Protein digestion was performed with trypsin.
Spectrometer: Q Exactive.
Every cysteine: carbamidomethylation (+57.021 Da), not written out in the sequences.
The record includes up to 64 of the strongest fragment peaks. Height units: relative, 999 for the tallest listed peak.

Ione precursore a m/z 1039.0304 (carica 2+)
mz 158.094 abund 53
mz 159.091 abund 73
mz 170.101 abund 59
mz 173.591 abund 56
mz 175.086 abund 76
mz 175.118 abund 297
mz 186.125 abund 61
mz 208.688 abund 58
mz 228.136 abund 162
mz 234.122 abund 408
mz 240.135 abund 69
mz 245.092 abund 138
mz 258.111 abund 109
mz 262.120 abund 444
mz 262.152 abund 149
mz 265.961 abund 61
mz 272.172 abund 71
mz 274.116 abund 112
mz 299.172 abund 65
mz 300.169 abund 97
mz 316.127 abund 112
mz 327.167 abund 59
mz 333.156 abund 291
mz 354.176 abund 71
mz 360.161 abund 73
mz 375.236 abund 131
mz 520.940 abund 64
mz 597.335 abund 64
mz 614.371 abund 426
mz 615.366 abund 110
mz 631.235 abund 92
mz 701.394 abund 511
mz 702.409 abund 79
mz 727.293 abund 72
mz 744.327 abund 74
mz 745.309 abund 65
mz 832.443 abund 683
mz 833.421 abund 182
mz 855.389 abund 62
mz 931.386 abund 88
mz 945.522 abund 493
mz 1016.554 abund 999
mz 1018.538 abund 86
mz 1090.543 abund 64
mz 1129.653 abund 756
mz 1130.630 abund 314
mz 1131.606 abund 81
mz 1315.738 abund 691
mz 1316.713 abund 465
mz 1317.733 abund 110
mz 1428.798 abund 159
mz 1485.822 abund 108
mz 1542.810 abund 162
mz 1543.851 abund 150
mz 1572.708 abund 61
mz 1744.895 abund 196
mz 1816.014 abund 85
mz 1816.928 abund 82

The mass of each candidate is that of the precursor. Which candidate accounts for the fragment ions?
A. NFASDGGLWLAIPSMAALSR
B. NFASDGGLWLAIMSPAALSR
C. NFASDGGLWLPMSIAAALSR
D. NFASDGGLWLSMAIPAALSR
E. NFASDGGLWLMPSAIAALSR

B fits best. How many b and y ions match? 13 for A, 15 for B, 11 for C, 12 for D and 11 for E.

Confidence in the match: 99%
What each peak is: y10 = 1016.554, y11 = 1129.653, y12 = 1315.738, y8 = 832.443, y7 = 701.394, y9 = 945.522, b2 = 262.120, y6 = 614.371, a2 = 234.122, y1 = 175.118, b3 = 333.156, y17 = 1744.895, int GGL = 228.136, y13 = 1428.798, y2 = 262.152, b2-NH3 = 245.092, y3 = 375.236, b3-NH3 = 316.127, y14 = 1485.822, int LW = 300.169, b7-H2O = 631.235, b9-NH3 = 931.386, b8-H2O = 744.327, imm(W) = 159.091, int PAA = 240.135, b8-NH3 = 745.309, y6-NH3 = 597.335, int SPAA = 327.167, y1-NH3 = 158.094